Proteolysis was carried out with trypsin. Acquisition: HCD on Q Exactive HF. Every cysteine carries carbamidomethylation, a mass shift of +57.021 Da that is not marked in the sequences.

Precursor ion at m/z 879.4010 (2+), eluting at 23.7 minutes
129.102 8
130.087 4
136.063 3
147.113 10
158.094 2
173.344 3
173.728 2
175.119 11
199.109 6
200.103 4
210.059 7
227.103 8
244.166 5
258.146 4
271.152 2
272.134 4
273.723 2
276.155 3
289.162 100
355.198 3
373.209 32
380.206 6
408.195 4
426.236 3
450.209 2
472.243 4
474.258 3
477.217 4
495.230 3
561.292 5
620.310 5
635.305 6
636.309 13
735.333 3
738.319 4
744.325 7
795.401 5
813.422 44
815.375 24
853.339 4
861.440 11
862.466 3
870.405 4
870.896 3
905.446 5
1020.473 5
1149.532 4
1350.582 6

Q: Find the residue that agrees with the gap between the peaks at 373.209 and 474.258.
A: A residue mass of 101.048, that of threonine (T), matches the observed gap of 101.049.

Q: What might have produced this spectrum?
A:
#1 AAGAHSNEN(+0.98)GSSISTPEK (secure, 99%)

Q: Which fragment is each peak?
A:
* 147.113 = y1
* 276.155 = y2
* 373.209 = y3
* 474.258 = y4
* 561.292 = y5
* 905.446 = y9
* 1020.473 = y10
* 1149.532 = y11
* 1350.582 = y13
* 744.325 = y14++
* 200.103 = b3
* 408.195 = b5
* 495.230 = b6
* 738.319 = b8
* 853.339 = b9
* 129.102 = y1-H2O
* 130.087 = y1-NH3
* 258.146 = y2-H2O
* 355.198 = y3-H2O
* 735.333 = y14-H2O++
* 477.217 = b6-H2O
* 380.206 = a5
* 870.405 = parent-H2O++
* 870.896 = parent-NH3++

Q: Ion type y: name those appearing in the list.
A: y1, y2, y3, y4, y5, y9, y10, y11, y13 and y14.

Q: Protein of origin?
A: Trimeric intracellular cation channel type 1B.1 (tric-1B.1, Q9NA75, Caenorhabditis elegans), residues 275 to 292.

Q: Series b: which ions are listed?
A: b3, b5, b6, b8 and b9.

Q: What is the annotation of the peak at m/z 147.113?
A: m/z 147.113 corresponds to y1, i.e. the last residue (K), charge 1+.